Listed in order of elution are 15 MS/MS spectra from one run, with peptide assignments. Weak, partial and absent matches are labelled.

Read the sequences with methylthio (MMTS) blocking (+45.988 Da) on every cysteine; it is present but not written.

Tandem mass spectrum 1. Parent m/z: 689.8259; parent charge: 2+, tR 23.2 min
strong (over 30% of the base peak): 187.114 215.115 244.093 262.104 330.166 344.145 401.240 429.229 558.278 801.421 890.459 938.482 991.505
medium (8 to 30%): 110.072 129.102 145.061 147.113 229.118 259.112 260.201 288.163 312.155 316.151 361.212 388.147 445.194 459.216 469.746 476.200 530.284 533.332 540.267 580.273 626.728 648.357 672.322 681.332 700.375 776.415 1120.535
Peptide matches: {"SGNETNQDTATLK": 0.99}
PTMs: none | Elemental formula: C54H91N17O25 | Precursor mass error: +0.0 ppm | Share of listed intensity explained: 18% | Residues the ladder does not order: S1-G2, N3-E4, T9-L12
Annotated peaks: 147.113 is y1, 533.332 is y5, 648.357 is y6, 776.415 is y7, 890.459 is y8, 991.505 is y9, 145.061 is b2, 388.147 is b4, 129.102 is y1-18

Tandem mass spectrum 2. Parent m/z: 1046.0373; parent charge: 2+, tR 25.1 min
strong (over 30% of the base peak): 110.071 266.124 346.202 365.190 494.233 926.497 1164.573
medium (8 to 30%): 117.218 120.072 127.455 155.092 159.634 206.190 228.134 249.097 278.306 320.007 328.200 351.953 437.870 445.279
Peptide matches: {"HQVEAEQVSRPQQQVQAK picked at isotope +1": 0.75}
Annotated peaks: 346.202 is y3, 445.279 is y4, 926.497 is y8, 266.124 is b2, 365.190 is b3, 494.233 is b4, 1164.573 is b10, 249.097 is b2-17, 228.134 is internal QV, 110.071 is immonium H

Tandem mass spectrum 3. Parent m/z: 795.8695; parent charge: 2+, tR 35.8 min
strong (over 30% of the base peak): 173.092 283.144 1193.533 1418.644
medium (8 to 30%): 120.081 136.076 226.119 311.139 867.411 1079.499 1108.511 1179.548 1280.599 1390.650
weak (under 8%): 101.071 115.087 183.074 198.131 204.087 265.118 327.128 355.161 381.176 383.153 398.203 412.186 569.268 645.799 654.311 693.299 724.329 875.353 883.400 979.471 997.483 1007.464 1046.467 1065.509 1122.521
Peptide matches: {"FYTGGNARPDNPQPG": 0.99}
PTMs: none | Elemental formula: C69H99N21O23 | Precursor mass error: +1.4 ppm | Share of listed intensity explained: 85% | Residues the ladder does not order: F1-Y2, N6-R8, P9-D10, P14-G15
Annotated peaks: 173.092 is y2, 398.203 is y4, 724.329 is y7, 1065.509 is y10, 1122.521 is y11, 1179.548 is y12, 1280.599 is y13, 311.139 is b2, 412.186 is b3, 867.411 is b8, 1079.499 is b10, 1193.533 is b11, 645.799 is b12^2, 1418.644 is b13, 381.176 is y4-17, 693.299 is b7-18, 283.144 is a2, 1390.650 is a13, 226.119 is internal PQ, 265.118 is internal YT, 327.128 is internal PDN, 101.071 is immonium Q, 120.081 is immonium F, 136.076 is immonium Y

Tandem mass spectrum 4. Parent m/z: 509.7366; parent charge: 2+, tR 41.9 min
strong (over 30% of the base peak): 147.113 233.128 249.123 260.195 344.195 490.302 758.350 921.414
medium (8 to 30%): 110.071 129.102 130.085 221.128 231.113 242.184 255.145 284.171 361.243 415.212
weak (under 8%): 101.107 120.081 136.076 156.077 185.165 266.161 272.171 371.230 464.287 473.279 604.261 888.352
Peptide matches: {"PYDEVMHK": 0.99}
PTMs: none | Elemental formula: C45H67N11O14S | Precursor mass error: -0.3 ppm | Share of listed intensity explained: 43% | Residues the ladder does not order: D3-V5
Annotated peaks: 147.113 is y1, 284.171 is y2, 415.212 is y3, 758.350 is y6, 921.414 is y7, 604.261 is b5, 129.102 is y1-18, 130.085 is y1-17, 266.161 is y2-18, 233.128 is a2, 101.107 is immonium K, 110.071 is immonium H, 136.076 is immonium Y

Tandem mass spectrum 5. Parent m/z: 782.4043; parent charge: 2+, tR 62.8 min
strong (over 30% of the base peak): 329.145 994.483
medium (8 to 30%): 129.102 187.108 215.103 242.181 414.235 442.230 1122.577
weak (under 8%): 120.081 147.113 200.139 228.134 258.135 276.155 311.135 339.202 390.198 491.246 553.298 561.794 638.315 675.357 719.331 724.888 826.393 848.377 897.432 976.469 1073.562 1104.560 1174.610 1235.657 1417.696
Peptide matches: {"DVNLKPASTFTNEK": 0.99}
PTMs: none | Elemental formula: C68H110N18O24 | Precursor mass error: +0.0 ppm | Share of listed intensity explained: 94% | Residues the ladder does not order: S8-T9
Annotated peaks: 147.113 is y1, 276.155 is y2, 390.198 is y3, 491.246 is y4, 638.315 is y5, 826.393 is y7, 897.432 is y8, 994.483 is y9, 1122.577 is y10, 561.794 is y10^2, 1235.657 is y11, 675.357 is y12^2, 724.888 is y13^2, 215.103 is b2, 329.145 is b3, 442.230 is b4, 1073.562 is b10, 1174.610 is b11, 1417.696 is b13, 129.102 is y1-18, 976.469 is y9-18, 1104.560 is y10-18, 311.135 is b3-18, 553.298 is b5-17, 187.108 is a2, 414.235 is a4, 200.139 is internal NL-28, 228.134 is internal NL, 120.081 is immonium F

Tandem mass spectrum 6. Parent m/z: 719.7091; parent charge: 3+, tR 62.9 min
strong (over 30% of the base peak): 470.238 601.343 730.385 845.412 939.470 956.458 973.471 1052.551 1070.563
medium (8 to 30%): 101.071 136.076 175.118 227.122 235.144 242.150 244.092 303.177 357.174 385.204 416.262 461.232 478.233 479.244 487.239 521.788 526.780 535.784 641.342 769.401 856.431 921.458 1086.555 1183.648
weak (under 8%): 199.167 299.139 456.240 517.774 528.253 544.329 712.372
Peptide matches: {"YVQHLQSTLLQDEGQIQR picked at isotope +1": 0.99}
PTMs: none | Elemental formula: C93H150N28O31 | Share of listed intensity explained: 85% | Protein: SET domain-containing protein (POCTA_138.1.T1050052, A0A8S1WU67) | Position in protein: 21-38 | Residues the ladder does not order: Y1-H4, G14-Q15
Annotated peaks: 175.118 is y1, 303.177 is y2, 416.262 is y3, 601.343 is y5, 730.385 is y6, 845.412 is y7, 973.471 is y8, 487.239 is y8^2, 1086.555 is y9, 528.253 is b4, 641.342 is b5, 769.401 is b6, 385.204 is b6^2, 856.431 is b7, 479.244 is b8^2, 1070.563 is b9, 535.784 is b9^2, 1183.648 is b10, 712.372 is y6-18, 478.233 is y8-18^2, 939.470 is b8-18, 470.238 is b8-18^2, 1052.551 is b9-18, 526.780 is b9-18^2, 235.144 is a2, 242.150 is internal LQ, 244.092 is internal QD, 101.071 is immonium Q, 136.076 is immonium Y

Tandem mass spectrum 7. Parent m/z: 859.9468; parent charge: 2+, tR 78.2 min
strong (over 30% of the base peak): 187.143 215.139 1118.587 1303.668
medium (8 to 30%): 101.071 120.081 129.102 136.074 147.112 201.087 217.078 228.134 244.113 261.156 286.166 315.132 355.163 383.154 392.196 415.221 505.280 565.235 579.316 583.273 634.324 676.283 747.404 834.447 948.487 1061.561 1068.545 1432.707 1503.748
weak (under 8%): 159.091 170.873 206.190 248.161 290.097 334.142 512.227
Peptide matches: {"TIAENAGLNSIEIMNK picked at isotope +1": 0.99}
PTMs: none | Elemental formula: C72H124N20O26S | Share of listed intensity explained: 73% | Residues the ladder does not order: T1-I2, N5-A6
Annotated peaks: 147.112 is y1, 261.156 is y2, 392.196 is y3, 505.280 is y4, 634.324 is y5, 747.404 is y6, 834.447 is y7, 948.487 is y8, 1061.561 is y9, 1118.587 is y10, 1303.668 is y12, 1432.707 is y13, 1503.748 is y14, 215.139 is b2, 415.221 is b4, 129.102 is y1-18, 583.273 is b6-17, 187.143 is a2, 201.087 is internal AE, 228.134 is internal LN, 315.132 is internal AEN

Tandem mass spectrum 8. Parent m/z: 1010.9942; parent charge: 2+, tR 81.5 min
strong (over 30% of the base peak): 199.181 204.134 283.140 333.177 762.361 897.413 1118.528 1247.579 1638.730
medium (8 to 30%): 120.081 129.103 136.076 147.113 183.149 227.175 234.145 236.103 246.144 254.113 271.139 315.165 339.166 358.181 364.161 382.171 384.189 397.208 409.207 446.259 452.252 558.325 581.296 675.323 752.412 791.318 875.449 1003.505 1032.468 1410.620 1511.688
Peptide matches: {"IIPGQTYEDQISNDIEGK picked at isotope +1": 0.99}
PTMs: none | Elemental formula: C87H138N22O33 | Share of listed intensity explained: 61% | Protein: Uncharacterized protein (POCTA_138.1.T0120057, A0A8S1SJP5) | Position in protein: 1568-1585 | Residues the ladder does not order: P3-Q5, N13-D14
Annotated peaks: 147.113 is y1, 204.134 is y2, 333.177 is y3, 446.259 is y4, 675.323 is y6, 762.361 is y7, 875.449 is y8, 1003.505 is y9, 1118.528 is y10, 1247.579 is y11, 1410.620 is y12, 1511.688 is y13, 897.413 is y16^2, 227.175 is b2, 129.103 is y1-18, 315.165 is y3-18, 199.181 is a2, 283.140 is internal PGQ, 384.189 is internal PGQT, 136.076 is immonium Y

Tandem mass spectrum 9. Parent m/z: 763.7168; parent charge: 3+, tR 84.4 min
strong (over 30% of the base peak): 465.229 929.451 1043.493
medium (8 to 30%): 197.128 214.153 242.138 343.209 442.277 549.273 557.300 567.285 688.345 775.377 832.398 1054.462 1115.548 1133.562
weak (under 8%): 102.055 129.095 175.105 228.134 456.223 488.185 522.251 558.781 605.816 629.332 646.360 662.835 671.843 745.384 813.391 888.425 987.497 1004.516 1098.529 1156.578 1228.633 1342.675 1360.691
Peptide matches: {"QIFKEW(ox)GVEINPGSMDVPAR": 0.75}
Annotated peaks: 343.209 is y3, 442.277 is y4, 557.300 is y5, 688.345 is y6, 775.377 is y7, 832.398 is y8, 929.451 is y9, 465.229 is y9^2, 1043.493 is y10, 522.251 is y10^2, 1156.578 is y11, 646.360 is b5, 1004.516 is b8, 1133.562 is b9, 567.285 is b9^2, 1360.691 is b11, 456.223 is y9-18^2, 813.391 is y15-18^2, 629.332 is b5-17, 888.425 is b7-17, 987.497 is b8-17, 1115.548 is b9-18, 1228.633 is b10-18, 1342.675 is b11-18, 671.843 is b11-18^2, 214.153 is a2, 197.128 is internal VP, 228.134 is internal IN, 488.185 is internal PGSMD, 102.055 is immonium E

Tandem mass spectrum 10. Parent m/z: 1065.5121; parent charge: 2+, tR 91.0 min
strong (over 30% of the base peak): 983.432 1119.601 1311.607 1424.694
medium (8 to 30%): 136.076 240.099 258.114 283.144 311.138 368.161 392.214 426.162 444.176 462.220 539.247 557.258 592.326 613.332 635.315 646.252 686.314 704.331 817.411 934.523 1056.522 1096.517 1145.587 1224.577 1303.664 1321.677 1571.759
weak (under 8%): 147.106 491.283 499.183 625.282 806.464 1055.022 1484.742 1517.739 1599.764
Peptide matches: {"EQADLFLSQLPSSSYGEEK picked at isotope +2": 0.99}
PTMs: none | Elemental formula: C93H142N22O35 | Share of listed intensity explained: 61% | Residues the ladder does not order: E1-D4, P11-S14, G16-K19
Annotated peaks: 462.220 is y4, 625.282 is y5, 983.432 is y9, 1096.517 is y10, 1224.577 is y11, 1311.607 is y12, 1424.694 is y13, 1571.759 is y14, 444.176 is b4, 557.258 is b5, 704.331 is b6, 817.411 is b7, 1145.587 is b10, 240.099 is b2-18, 311.138 is b3-18, 426.162 is b4-18, 539.247 is b5-18, 686.314 is b6-18, 136.076 is immonium Y

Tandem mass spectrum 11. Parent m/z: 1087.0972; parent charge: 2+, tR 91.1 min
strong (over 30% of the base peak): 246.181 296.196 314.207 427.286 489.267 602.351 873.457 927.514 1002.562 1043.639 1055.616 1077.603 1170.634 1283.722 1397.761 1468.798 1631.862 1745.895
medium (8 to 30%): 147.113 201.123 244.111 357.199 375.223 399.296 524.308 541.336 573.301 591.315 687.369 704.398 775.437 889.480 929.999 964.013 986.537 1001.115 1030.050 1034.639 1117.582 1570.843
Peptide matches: {"LSLINYANIDKPEVINEVK picked at isotope +1": 0.99}
PTMs: none | Elemental formula: C98H162N24O31 | Share of listed intensity explained: 86% | Protein: Uncharacterized protein (POCTA_138.1.T0950147, A0A8S1WHA2) | Position in protein: 334-352 | Residues the ladder does not order: P12-V14
Annotated peaks: 147.113 is y1, 246.181 is y2, 375.223 is y3, 489.267 is y4, 602.351 is y5, 927.514 is y8, 1055.616 is y9, 1170.634 is y10, 1283.722 is y11, 1397.761 is y12, 1468.798 is y13, 1631.862 is y14, 1745.895 is y15, 873.457 is y15^2, 929.999 is y16^2, 986.537 is y17^2, 1030.050 is y18^2, 201.123 is b2, 314.207 is b3, 541.336 is b5, 704.398 is b6, 775.437 is b7, 889.480 is b8, 1002.562 is b9, 1117.582 is b10, 1570.843 is b14, 964.013 is b17^2, 296.196 is b3-18, 524.308 is b5-17, 687.369 is b6-17, 1077.603 is p-18^2

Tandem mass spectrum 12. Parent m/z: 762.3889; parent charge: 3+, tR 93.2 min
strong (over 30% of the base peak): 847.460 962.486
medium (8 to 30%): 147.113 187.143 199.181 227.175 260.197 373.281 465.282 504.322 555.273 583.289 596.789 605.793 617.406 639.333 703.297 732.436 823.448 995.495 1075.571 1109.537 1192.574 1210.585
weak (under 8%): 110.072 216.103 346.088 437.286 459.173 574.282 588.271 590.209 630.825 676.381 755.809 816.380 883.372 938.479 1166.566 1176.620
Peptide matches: unassigned

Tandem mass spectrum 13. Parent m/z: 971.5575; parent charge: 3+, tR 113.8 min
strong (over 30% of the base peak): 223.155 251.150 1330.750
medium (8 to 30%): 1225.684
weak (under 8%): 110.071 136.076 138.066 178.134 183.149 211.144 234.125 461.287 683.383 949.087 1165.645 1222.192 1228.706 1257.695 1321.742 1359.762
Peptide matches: {"HIPLPAVFQTPIRPDIVSFVHTNIAK picked at isotope +2": 0.60}
Annotated peaks: 683.383 is y6, 1228.706 is y11, 1225.684 is y22^2, 1330.750 is y24^2, 251.150 is b2, 461.287 is b4, 1321.742 is y24-18^2, 223.155 is a2, 183.149 is internal IP-28, 211.144 is internal IP, 110.071 is immonium H

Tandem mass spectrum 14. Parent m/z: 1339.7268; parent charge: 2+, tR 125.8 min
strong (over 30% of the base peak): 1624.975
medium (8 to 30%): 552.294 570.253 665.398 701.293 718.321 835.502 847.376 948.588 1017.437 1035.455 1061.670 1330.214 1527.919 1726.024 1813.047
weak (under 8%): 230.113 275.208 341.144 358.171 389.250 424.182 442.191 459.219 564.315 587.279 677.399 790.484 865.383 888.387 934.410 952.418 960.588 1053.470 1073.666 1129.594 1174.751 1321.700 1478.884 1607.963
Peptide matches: {"QTQTQMFSTPPQQLILGIIYNKK picked at isotope +1": 0.99}
PTMs: none | Elemental formula: C121H197N31O35S | Share of listed intensity explained: 86% | Residues the ladder does not order: Q1-T2, P11-Q13, G17-I18, I19-Y20
Annotated peaks: 275.208 is y2, 389.250 is y3, 665.398 is y5, 835.502 is y7, 948.588 is y8, 1061.670 is y9, 1174.751 is y10, 1527.919 is y13, 1624.975 is y14, 1726.024 is y15, 1813.047 is y16, 230.113 is b2, 358.171 is b3, 459.219 is b4, 587.279 is b5, 718.321 is b6, 865.383 is b7, 952.418 is b8, 1053.470 is b9, 1607.963 is y14-17, 341.144 is b3-17, 442.191 is b4-17, 570.253 is b5-17, 701.293 is b6-17, 847.376 is b7-18, 934.410 is b8-18, 1035.455 is b9-18, 1330.214 is p-18^2, 564.315 is internal PPQQL, 677.399 is internal PPQQLI

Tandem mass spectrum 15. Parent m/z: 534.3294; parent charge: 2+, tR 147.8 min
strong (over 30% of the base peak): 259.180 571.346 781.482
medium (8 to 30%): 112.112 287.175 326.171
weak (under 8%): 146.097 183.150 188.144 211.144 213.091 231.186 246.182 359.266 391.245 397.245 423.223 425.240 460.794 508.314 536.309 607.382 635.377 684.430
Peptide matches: {"(+26)-FLPLPDLVK": 0.55}
Annotated peaks: 246.182 is y2, 359.266 is y3, 571.346 is y5, 684.430 is y6, 781.482 is y7, 391.245 is y7^2, 287.175 is b2, 146.097 is a1, 259.180 is a2, 183.150 is internal LP-28, 211.144 is internal LP, 326.171 is internal LPD, 423.223 is internal PLPD, 425.240 is internal PDLV, 536.309 is internal PLPDL, 635.377 is internal PLPDLV

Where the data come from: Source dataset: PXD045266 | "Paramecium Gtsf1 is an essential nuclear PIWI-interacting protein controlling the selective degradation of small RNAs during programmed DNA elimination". The sample analysed here came from Paramecium triaurelia. Sample conditions: strain: 51; material: whole cells; time: about 1.5 h before onset of autogamy; extract: anti-FLAG immunoprecipitation. Enzyme: trypsin. MS instrument: LTQ Orbitrap Elite.